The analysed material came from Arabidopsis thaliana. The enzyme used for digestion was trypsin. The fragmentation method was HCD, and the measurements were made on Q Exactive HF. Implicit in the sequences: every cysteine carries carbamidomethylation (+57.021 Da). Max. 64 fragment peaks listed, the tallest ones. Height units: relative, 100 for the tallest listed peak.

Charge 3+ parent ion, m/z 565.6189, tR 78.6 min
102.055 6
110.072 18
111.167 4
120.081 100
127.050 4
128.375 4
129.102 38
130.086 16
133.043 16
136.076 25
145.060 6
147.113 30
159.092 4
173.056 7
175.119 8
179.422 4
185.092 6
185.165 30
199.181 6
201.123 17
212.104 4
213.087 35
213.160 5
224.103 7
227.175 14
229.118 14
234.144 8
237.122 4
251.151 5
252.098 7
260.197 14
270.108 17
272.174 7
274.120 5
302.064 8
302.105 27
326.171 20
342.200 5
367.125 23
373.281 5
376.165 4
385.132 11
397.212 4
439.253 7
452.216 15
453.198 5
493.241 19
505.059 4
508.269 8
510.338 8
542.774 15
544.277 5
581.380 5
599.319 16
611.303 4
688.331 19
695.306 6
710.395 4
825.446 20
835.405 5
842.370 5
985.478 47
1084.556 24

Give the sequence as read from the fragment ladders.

The neutral mass of the precursor (m/z 565.6189, 3+) is 1693.835 Da.

y-ion ladder, read starting at the C-terminus, from H2O plus a proton (19.018):
y1 147.113: +128.095 = K
y2 260.197: +113.084 = L/I
y3 373.281: +113.084 = L/I
y4 510.338: +137.057 = H
y5 581.380: +71.042 = A
y7 825.446: +244.066 = a gap, perhaps D + E
y8 985.478: +160.032 = C(+57.02)
y9 1084.556: +99.078 = V
Difference between MH+ and the last y ion: 610.29 = a gap of unknown composition

With a proton (1.007) as the starting point, the b ladder from the N-terminus reads:
b2 173.056: +172.049 = a gap, perhaps D + G
b3 270.108: +97.052 = P
b4 385.132: +115.024 = D
b6 611.303: +226.171 = a mass that would fit L/I + L/I

Together the steps give (172.049 Da)PD(226.171 Da)VC(244.066 Da)AHLLK, with each open stretch written as its mass. I and L are not distinguished.

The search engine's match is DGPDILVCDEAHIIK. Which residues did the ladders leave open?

- DG: calculated 172.048, observed 172.049
- IL: calculated 226.168, observed 226.171
- DE: calculated 244.070, observed 244.066
Calculated mass 1693.835 Da; observed 1693.835 Da.

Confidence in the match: 99%
Matched peaks: {"y1": 147.113, "y2": 260.197, "y3": 373.281, "y4": 510.338, "y5": 581.380, "y7": 825.446, "y8": 985.478, "y8²⁺": 493.241, "y9": 1084.556, "y9²⁺": 542.774, "y10²⁺": 599.319, "y13³⁺": 508.269, "b2": 173.056, "b3": 270.108, "b4": 385.132, "b6": 611.303, "y1-H2O": 129.102, "y1-NH3": 130.086, "b3-H2O": 252.098, "b4-H2O": 367.125, "a2": 145.060, "internal-PDI": 326.171, "internal-DIL": 342.200, "internal-PDIL": 439.253, "imm E": 102.055, "imm H": 110.072, "imm C(cam)": 133.043}